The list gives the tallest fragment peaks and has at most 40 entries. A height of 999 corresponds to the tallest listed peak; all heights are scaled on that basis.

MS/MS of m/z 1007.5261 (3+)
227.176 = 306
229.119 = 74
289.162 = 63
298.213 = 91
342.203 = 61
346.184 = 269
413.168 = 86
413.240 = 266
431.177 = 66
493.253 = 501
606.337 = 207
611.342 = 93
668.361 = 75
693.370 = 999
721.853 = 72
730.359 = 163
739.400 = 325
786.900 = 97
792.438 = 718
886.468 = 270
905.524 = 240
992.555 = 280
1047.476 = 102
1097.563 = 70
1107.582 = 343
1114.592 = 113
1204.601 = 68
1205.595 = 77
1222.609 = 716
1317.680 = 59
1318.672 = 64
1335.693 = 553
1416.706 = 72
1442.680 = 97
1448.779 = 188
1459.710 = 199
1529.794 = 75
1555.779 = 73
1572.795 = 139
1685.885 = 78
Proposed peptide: LLADPTGAFGK[+43.0058]ETDLLLDDSLVSIFGNR
Chance of being right: 90%
Chemical formula: C134H214N34O45 | Monoisotopic mass: 3019.5502 Da | Intensity explained: 95% | Cleavages seen: 21 of 27 | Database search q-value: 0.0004 | Species: Homo sapiens | Neutral mass: 3019.556 Da | Order taken from the database: P5-T6, G10-K11, E12-D14, N27-R28
What each peak is:
  227.176 b2
  229.119 DL internal
  289.162 y2
  298.213 b3
  342.203 DLL internal
  346.184 y3
  413.240 b4
  431.177 LDDS internal
  493.253 y4
  606.337 y5
  611.342 b6
  668.361 b7
  693.370 y6
  730.359 b14^2+
  739.400 b8
  786.900 b15^2+
  792.438 y7
  886.468 b9
  905.524 y8
  992.555 y9
  1097.563 b11-NH3
  1107.582 y10
  1114.592 b11
  1204.601 y11-H2O
  1205.595 y11-H2O isotope
  1222.609 y11
  1317.680 y12-H2O
  1318.672 y12-NH3
  1335.693 y12
  1442.680 b14-NH3
  1448.779 y13
  1459.710 b14
  1555.779 b15-NH3
  1572.795 b15
  1685.885 b16

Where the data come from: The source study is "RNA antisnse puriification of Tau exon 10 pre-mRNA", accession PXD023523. The sample was sourced from Homo sapiens. Experimental condition: strain: SH-SY5Y; material: cells; genotype: stably expressing Tau minigene; treatment: Tau minigene pre-mRNA probe pull-down; extract: RNA antisense purification after UV crosslinking. Digestion was done with trypsin. Instrument: Q Exactive HF, HCD.